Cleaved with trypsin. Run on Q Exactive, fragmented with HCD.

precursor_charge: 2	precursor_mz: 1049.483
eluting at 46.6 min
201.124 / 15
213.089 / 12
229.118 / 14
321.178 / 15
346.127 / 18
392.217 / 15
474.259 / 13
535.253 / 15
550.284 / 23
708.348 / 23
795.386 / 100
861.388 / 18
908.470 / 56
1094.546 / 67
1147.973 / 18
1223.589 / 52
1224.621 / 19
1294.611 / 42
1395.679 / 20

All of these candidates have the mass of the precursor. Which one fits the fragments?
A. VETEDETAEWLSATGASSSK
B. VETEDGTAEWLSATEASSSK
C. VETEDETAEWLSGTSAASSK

VETEDETAEWLSGTSAASSK, option C. b and y ion matches: 9 for A, 2 for B and 11 for C.

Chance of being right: 99%
Assignments: a2 at 201.124; b2 at 229.118; y3 at 321.178; int TED at 346.127; y4 at 392.217; y6 at 550.284; y8 at 708.348; y9 at 795.386; y10 at 908.470; y11 at 1094.546; y12 at 1223.589; y13 at 1294.611; y14 at 1395.679